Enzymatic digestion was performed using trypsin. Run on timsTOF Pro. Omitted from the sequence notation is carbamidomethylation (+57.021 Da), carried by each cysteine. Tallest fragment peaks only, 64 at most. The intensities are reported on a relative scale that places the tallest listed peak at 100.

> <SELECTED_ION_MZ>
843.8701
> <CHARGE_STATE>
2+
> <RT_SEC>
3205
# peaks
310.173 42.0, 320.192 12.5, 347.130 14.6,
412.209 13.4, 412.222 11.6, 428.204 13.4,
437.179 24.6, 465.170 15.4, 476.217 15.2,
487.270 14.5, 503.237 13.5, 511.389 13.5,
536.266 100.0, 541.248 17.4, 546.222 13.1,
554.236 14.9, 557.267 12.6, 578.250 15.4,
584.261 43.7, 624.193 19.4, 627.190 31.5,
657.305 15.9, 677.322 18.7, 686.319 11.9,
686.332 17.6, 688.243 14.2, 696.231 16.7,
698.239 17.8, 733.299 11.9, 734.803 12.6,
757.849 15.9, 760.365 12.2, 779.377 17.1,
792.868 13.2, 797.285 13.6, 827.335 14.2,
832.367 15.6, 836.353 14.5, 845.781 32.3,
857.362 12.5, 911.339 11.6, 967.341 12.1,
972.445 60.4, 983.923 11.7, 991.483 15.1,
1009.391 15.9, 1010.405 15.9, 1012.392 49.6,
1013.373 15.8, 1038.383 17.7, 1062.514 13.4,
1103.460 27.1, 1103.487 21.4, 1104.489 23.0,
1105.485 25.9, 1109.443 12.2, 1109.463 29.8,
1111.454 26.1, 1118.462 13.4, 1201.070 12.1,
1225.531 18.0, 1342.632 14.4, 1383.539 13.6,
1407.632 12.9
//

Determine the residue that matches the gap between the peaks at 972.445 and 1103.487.
The gap comes to 131.042. The residue that fits is methionine (M), residue mass 131.040.

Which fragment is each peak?
310.173 (y2 +YK) | 536.266 (y4 +PE) | 972.445 (y7 +CYL) | 1103.487 (y8 +M) | 657.305 (y10++ +PL) | 757.849 (y13++ +SGG) | 584.261 (b7) | 1038.383 (b10 +MCY) | 677.322 (y11-NH3++) | 437.179 (internal CYL) | 1104.489 (y8 13C) | 1105.485 (y8 13C2)

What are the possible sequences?
GDSGGPLMCYLPEYK (very high)